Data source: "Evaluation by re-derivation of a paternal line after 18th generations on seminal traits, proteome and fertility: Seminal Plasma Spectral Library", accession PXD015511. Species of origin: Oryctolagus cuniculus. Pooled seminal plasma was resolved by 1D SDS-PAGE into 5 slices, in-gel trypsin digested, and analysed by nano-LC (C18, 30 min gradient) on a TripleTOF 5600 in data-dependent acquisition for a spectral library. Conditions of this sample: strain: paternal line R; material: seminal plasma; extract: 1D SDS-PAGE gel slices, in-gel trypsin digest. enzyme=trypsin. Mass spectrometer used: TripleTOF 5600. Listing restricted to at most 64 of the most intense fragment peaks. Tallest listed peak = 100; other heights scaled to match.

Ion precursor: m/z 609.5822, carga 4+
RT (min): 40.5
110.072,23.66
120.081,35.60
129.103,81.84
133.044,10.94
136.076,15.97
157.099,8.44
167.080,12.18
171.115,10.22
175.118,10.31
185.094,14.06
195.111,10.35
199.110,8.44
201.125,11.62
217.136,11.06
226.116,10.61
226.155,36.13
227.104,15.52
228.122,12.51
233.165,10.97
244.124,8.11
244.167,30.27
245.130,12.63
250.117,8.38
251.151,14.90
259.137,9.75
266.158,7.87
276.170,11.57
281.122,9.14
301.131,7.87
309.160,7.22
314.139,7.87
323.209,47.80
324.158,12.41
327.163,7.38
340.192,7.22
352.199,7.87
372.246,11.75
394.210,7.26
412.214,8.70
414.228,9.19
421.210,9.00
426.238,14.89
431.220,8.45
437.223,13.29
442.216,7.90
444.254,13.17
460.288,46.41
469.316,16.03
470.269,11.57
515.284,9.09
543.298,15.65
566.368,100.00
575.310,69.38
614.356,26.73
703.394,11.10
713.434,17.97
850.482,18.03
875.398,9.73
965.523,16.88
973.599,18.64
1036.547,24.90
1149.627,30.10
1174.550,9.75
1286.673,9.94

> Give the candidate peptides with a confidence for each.
LGIKPSINYYHLADFKDALTR
Probability: 99%
Could also be: none

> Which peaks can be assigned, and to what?
immonium H (110.07), immonium F (120.08), immonium Y (136.08), b2 (171.12), y1 (175.12), y2-NH3 (259.14), y2 (276.17), y4 (460.29), y5 (575.31), y7 (850.48), y8 (965.52), y9 (1036.55), b10 (1149.63), b11 (1286.67)

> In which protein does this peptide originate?
Uncharacterized protein (A0A5F9DQ70), residues 115 to 135.

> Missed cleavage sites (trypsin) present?
Missed after K16; count 1.

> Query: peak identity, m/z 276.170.
m/z 276.170 is y2: the last 2 residues (TR), charge 1+.